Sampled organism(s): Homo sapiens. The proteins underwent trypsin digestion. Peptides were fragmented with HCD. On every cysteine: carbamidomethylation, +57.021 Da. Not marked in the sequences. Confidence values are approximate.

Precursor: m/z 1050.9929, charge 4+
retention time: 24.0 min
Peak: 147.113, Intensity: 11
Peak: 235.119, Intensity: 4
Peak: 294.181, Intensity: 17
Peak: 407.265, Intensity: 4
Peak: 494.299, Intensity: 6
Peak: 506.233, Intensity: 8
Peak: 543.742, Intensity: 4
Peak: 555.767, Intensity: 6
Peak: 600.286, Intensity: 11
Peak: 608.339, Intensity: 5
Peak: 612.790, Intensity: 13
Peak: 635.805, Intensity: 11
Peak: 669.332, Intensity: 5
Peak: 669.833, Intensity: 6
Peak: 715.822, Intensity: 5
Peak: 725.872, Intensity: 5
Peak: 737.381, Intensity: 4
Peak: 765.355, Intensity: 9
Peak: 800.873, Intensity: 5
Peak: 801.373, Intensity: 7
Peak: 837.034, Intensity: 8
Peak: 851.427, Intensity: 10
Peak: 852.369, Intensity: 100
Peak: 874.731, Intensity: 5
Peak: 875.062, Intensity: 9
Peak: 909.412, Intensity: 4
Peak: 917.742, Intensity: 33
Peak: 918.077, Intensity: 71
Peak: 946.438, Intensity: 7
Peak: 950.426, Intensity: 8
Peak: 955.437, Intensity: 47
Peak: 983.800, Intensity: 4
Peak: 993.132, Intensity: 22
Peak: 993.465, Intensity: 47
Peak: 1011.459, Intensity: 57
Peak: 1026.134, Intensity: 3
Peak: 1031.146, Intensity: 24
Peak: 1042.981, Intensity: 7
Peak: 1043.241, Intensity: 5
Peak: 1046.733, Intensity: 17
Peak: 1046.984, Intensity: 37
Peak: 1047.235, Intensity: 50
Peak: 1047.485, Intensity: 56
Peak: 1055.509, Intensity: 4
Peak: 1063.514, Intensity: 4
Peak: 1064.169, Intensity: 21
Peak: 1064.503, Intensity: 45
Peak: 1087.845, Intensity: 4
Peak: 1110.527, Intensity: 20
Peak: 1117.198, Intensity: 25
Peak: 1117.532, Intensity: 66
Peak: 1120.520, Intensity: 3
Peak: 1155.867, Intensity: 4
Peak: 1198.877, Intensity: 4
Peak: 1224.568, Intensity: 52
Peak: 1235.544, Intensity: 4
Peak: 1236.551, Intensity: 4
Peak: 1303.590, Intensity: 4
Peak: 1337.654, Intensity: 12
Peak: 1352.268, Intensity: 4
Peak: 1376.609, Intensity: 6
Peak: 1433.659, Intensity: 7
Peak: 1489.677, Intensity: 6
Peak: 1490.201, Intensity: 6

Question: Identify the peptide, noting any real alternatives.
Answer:
1) YCEKRDPHLACVAYERGQCDLELINVCNENSLFK (confidence 0.99)

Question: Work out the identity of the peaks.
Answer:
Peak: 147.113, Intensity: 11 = y1
Peak: 235.119, Intensity: 4 = int(PH)
Peak: 294.181, Intensity: 17 = y2
Peak: 407.265, Intensity: 4 = y3
Peak: 494.299, Intensity: 6 = y4
Peak: 506.233, Intensity: 8 = y8++
Peak: 543.742, Intensity: 4 = b8++
Peak: 555.767, Intensity: 6 = y9++
Peak: 600.286, Intensity: 11 = b9++
Peak: 608.339, Intensity: 5 = y5
Peak: 612.790, Intensity: 13 = y10++
Peak: 635.805, Intensity: 11 = b10++
Peak: 669.332, Intensity: 5 = y11++
Peak: 669.833, Intensity: 6 = y11++ M+1
Peak: 715.822, Intensity: 5 = b11++
Peak: 725.872, Intensity: 5 = y12++
Peak: 737.381, Intensity: 4 = y6
Peak: 765.355, Intensity: 9 = b12++
Peak: 800.873, Intensity: 5 = b13++
Peak: 801.373, Intensity: 7 = b13++ M+1
Peak: 837.034, Intensity: 8 = b20+++
Peak: 851.427, Intensity: 10 = y7
Peak: 852.369, Intensity: 100 = b6
Peak: 874.731, Intensity: 5 = b21+++
Peak: 875.062, Intensity: 9 = b21+++ M+1
Peak: 909.412, Intensity: 4 = ?
Peak: 917.742, Intensity: 33 = b22+++
Peak: 918.077, Intensity: 71 = b22+++ M+1
Peak: 946.438, Intensity: 7 = ?
Peak: 950.426, Intensity: 8 = ?
Peak: 955.437, Intensity: 47 = b23+++
Peak: 983.800, Intensity: 4 = ?
Peak: 993.132, Intensity: 22 = b24+++
Peak: 993.465, Intensity: 47 = b24+++ M+1
Peak: 1011.459, Intensity: 57 = y8
Peak: 1026.134, Intensity: 3 = ?
Peak: 1031.146, Intensity: 24 = b25+++
Peak: 1042.981, Intensity: 7 = ?
Peak: 1043.241, Intensity: 5 = ?
Peak: 1046.733, Intensity: 17 = prec-NH3++++
Peak: 1046.984, Intensity: 37 = prec-NH3++++ M+1
Peak: 1047.235, Intensity: 50 = prec-NH3++++ M+2
Peak: 1047.485, Intensity: 56 = prec-NH3++++ M+3
Peak: 1055.509, Intensity: 4 = ?
Peak: 1063.514, Intensity: 4 = ?
Peak: 1064.169, Intensity: 21 = b26+++
Peak: 1064.503, Intensity: 45 = b26+++ M+1
Peak: 1087.845, Intensity: 4 = ?
Peak: 1110.527, Intensity: 20 = y9
Peak: 1117.198, Intensity: 25 = y28+++
Peak: 1117.532, Intensity: 66 = y28+++ M+1
Peak: 1120.520, Intensity: 3 = ?
Peak: 1155.867, Intensity: 4 = ?
Peak: 1198.877, Intensity: 4 = ?
Peak: 1224.568, Intensity: 52 = y10
Peak: 1235.544, Intensity: 4 = ?
Peak: 1236.551, Intensity: 4 = b30+++
Peak: 1303.590, Intensity: 4 = ?
Peak: 1337.654, Intensity: 12 = y11
Peak: 1352.268, Intensity: 4 = ?
Peak: 1376.609, Intensity: 6 = ?
Peak: 1433.659, Intensity: 7 = ?
Peak: 1489.677, Intensity: 6 = ?
Peak: 1490.201, Intensity: 6 = ?

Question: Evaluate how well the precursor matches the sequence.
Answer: The calculated value is m/z 1050.9894, and the resulting error is +3.3 ppm.

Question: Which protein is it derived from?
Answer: Clathrin heavy chain 1 (CLTC, Q00610), residues 908 to 941.

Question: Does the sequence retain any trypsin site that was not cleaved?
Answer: 3, on the C-terminal side of K4, R5 and R16.